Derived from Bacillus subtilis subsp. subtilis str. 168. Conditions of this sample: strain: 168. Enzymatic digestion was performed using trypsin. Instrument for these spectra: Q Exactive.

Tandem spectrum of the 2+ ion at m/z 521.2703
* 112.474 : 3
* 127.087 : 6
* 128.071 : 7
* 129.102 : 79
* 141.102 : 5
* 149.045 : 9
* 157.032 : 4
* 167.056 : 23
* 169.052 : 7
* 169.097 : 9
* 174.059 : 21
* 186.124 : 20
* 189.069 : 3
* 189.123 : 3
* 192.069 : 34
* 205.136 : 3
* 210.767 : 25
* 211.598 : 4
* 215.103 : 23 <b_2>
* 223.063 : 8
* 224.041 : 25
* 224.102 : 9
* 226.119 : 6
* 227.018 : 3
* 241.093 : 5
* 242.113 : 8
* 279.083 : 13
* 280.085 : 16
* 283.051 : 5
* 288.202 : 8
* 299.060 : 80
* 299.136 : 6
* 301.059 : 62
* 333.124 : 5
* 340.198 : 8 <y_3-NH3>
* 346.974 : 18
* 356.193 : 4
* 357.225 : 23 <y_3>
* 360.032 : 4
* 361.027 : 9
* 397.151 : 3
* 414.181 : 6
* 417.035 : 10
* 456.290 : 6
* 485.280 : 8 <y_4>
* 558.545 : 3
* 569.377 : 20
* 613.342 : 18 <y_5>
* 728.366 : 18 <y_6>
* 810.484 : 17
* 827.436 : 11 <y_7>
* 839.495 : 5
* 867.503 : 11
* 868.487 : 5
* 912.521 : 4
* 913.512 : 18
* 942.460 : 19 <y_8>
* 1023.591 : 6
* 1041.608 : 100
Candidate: VDVDQQPAR(me), probability 40%; alternatively another sequence or form, probability 60%
Precursor neutral mass: 1040.526 Da